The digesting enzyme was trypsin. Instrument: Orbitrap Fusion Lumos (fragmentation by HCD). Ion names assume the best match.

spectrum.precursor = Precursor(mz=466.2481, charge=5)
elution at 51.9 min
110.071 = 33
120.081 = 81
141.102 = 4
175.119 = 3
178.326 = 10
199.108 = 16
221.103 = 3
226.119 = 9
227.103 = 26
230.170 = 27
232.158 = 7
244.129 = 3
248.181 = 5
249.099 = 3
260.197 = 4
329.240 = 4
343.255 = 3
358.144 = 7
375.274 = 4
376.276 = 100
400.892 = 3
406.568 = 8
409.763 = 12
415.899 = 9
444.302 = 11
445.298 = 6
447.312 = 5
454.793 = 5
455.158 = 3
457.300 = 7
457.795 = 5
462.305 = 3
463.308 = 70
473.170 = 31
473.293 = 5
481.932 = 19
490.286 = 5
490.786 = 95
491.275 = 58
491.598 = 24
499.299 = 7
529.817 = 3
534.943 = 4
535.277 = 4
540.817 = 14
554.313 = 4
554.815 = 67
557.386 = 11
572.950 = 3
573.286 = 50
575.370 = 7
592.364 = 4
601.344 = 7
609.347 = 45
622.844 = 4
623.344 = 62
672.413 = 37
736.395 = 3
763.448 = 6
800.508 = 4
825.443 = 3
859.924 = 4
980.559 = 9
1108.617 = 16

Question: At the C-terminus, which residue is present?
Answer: K (lysine).

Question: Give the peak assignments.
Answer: {"y1 +K(+229.16)": 376.276, "y2 +S": 463.308, "y2^2": 232.158, "b4": 980.559, "b4^2": 490.786, "b5 +Q": 1108.617, "b5^2": 554.815, "b6^2 +H": 623.344, "b6^3": 415.899, "b8^2 +PE": 736.395, "b9^3 +M": 534.943, "b10^3 +D": 573.286, "y2-H2O": 445.298, "y3-H2O": 592.364, "int(PE-CO)": 199.108, "int(PE)": 227.103, "int(PEM)": 358.144, "int(PEMD)": 473.170, "imm. H": 110.071, "imm. F": 120.081, "cleaved tag": 230.170, "b9^3 M+1": 535.277}

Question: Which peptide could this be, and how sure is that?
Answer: (+229.16)-K(+229.16)FMDQHPEMDFSK(+229.16) (very high, 99%)

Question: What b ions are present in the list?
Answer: b4, b5, b6, b8, b9 and b10.

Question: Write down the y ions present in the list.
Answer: y1 and y2.

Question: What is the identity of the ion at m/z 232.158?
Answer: The signal at m/z 232.158 is annotated y2^2: the last 2 residues (SK), charge 2+.

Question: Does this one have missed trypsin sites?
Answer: 1: after K1.